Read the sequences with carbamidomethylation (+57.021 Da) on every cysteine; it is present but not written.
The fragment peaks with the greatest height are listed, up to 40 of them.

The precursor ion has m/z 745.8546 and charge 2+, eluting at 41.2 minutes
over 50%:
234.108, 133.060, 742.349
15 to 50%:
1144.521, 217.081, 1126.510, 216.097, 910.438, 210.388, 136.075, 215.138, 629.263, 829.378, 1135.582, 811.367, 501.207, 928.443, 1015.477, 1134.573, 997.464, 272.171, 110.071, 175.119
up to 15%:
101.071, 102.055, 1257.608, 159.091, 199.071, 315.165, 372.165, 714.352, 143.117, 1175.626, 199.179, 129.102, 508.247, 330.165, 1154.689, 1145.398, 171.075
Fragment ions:
ion	m/z
y1	133.060
y2	234.108
b3	372.165
b4	501.207
b5	629.263
b6	742.349
b7	829.378
b8	928.443
b9	1015.477
b9 2+	508.247
b10	1144.521
b11	1257.608
y2-H2O	216.097
y2-NH3	217.081
y3-NH3	330.165
b7-H2O	811.367
b8-H2O	910.438
b9-H2O	997.464
b10-H2O	1126.510
a6	714.352
internal IT	215.138
immonium Q	101.071
immonium E	102.055
immonium H	110.071
immonium Y	136.075
Proposed sequence: AYHEQLSVSEITN, 90%
Chemical formula: C64H99N17O24 | Monoisotopic mass: 1489.7049 Da | Intensity explained: 78% | Bond coverage: 10 of 12 | Measured neutral mass: 1489.695 Da | Cleavage: one end was not made by the enzyme | Stretches of unproven order: A1-H3

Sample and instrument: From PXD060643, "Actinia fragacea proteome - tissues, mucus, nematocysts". organism=Actinia fragacea. Proteins were proteolysed with trypsin. Instrument: Q Exactive HF.